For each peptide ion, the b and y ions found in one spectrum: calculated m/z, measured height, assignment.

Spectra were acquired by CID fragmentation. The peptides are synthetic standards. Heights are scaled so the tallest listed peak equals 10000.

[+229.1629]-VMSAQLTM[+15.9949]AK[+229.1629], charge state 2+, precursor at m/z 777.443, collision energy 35
<pre>
859.49|10000 b6
329.24|7700 b1
960.54|6201 b7
460.28|6099 b2
1225.65|6099 y9
618.35|5801 b4
695.40|5801 y4
376.28|5698 y1
447.31|5601 y2
547.31|5200 b3
1094.61|3799 y8
936.54|3201 y6
808.48|3000 y5
504.29|2900 y7++
1007.58|2900 y7
1178.61|2700 b9
594.35|2100 y3
1107.57|1801 b8
613.33|800 y9++
</pre>

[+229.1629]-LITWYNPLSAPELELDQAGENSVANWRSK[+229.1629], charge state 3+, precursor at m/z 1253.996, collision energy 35
<pre>
1370.71|10000 y23++
1020.57|6401 b6
838.44|5498 y13++
1427.73|3000 y24++
906.53|2800 b5
1476.78|2400 y11
1509.26|2400 y25++
1652.83|2200 y27++
990.57|1899 y6
743.47|1801 b4
1675.87|1801 y13
1186.61|1700 y19++
1073.56|1600 y17++
1317.74|1600 b9
557.39|1500 b3
1290.71|1500 y9
1602.30|1400 y26++
952.49|1300 y15++
1547.81|1300 y12
1709.37|1300 y28++
1388.78|1200 b10
1419.75|1100 y10
645.86|900 y9++
919.53|900 y5
895.95|800 y14++
1790.90|800 y14
456.34|700 b2
1176.67|700 y8
1230.71|700 b8
1265.64|700 y21++
805.49|600 y4
1089.64|600 y7
1903.98|600 y15
1117.62|500 b7
1222.12|500 y20++
619.41|400 y3
463.31|300 y2
738.89|300 y11++
774.41|300 y12++
1614.87|300 b12
1649.34|300 b27++
1857.00|300 b14
495.79|200 y6++
588.84|200 y8++
710.38|200 y10++
1017.02|200 y16++
1322.18|200 y22++
1727.96|200 b13
376.28|100 y1
545.32|100 y7++
1138.08|100 y18++
1692.86|100 b28++
1970.08|100 b15
</pre>

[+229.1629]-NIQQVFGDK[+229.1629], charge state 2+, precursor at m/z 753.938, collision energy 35
<pre>
1131.60|10000 b8
376.28|7798 y1
695.39|6602 y4
713.41|5098 b4
812.48|4800 b5
794.46|3401 y5
585.36|3000 b3
344.21|2800 b1
548.32|2700 y3
1050.58|2700 y7
959.55|2500 b6
457.30|2300 b2
922.52|2300 y6
1163.66|2000 y8
491.30|600 y2
1016.57|600 b7
</pre>

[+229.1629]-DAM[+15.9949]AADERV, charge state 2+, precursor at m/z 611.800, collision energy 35
<pre>
403.23|10000 y3
820.37|8901 b6
274.19|1000 y2
553.26|900 b8++
949.41|700 b7
345.20|600 b1
563.27|500 b3
878.40|500 y8
705.34|300 b5
634.31|200 b4
660.33|200 y6
416.23|100 b2
589.29|100 y5
</pre>

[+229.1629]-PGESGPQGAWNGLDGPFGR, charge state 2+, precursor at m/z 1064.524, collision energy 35
<pre>
533.28|10000 y5
1595.77|9502 b14
1010.51|1600 b9
872.91|1500 y17++
513.29|1100 b3
882.45|900 b7
1615.76|900 y16
1196.59|800 b10
1528.73|800 y15
818.42|700 y8
1310.63|700 b11
657.34|600 b5
1246.60|600 y12
1471.71|600 y14
1480.74|600 b13
600.32|500 b4
932.46|500 y9
939.47|500 b8
1118.54|500 y10
648.31|300 y6
1189.57|300 y11
1367.65|300 b12
384.24|200 b2
476.26|200 y4
1652.79|200 b15
1953.93|200 b18
754.39|100 b6
761.39|100 y7
808.38|100 y16++
901.42|100 y18++
1896.91|100 b17
</pre>

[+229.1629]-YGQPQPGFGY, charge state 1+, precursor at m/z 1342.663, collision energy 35
<pre>
803.42|10000 b5
578.31|5400 b3
1104.57|4199 b8
540.25|3401 y5
765.36|2300 y7
1161.59|2300 b9
957.50|1100 b7
450.26|700 b2
675.37|400 b4
393.23|300 b1
950.44|300 y9
900.48|200 b6
893.42|100 y8
</pre>

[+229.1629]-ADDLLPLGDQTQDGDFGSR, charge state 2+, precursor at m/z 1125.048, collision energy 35
<pre>
757.43|10000 b5
1492.67|9756 y14
531.26|7075 b3
1611.81|5610 b13
638.29|5366 y6
466.24|5122 y4
644.35|4634 b4
1139.61|3171 b9
1718.83|2683 y16
1110.48|2439 y10
1783.85|2195 b15
416.23|1708 b2
967.57|1464 b7
1833.86|1464 y17
1282.53|1219 y12
1605.75|732 y15
753.32|488 y7
854.48|488 b6
1024.59|488 b8
1225.51|488 y11
1267.67|488 b10
1368.72|488 b11
982.42|244 y9
1496.78|244 b12
</pre>

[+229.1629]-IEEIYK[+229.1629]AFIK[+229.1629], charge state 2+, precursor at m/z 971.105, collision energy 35
<pre>
601.34|10000 b3
726.93|9902 b8++
1227.79|8198 y6
376.28|7998 y1
707.47|7900 y4
1234.74|7700 b6
714.42|6499 b4
1452.85|6099 b8
1565.93|6099 b9
783.47|6001 b9++
1305.78|5898 b7
1064.72|5498 y5
636.43|5298 y3
735.46|5098 y8++
653.39|5000 b7++
472.30|4800 b2
1340.87|4199 y7
877.49|4099 b5
489.36|3999 y2
617.88|3701 b6++
799.98|3701 y9++
1598.96|3601 y9
670.94|2800 y7++
1469.91|2800 y8
343.25|2200 b1
614.40|2000 y6++
532.87|1000 y5++
</pre>

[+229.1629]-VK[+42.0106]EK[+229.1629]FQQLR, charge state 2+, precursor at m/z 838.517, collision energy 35
<pre>
751.46|10000 b8++
694.92|9902 b7++
1048.65|5698 y6
1347.79|5698 y8
1501.91|4600 b8
674.40|4199 y8++
628.39|4099 b3
691.39|2800 y5
1177.69|2800 y7
985.64|2500 b4
524.83|2400 y6++
329.24|2100 b1
630.89|2100 b6++
499.34|2000 b2
1260.77|1801 b6
1388.83|1801 b7
1132.71|1700 b5
544.32|1200 y4
416.26|1000 y3
566.86|800 b5++
493.33|700 b4++
288.20|500 y2
589.35|500 y7++
346.20|400 y5++
</pre>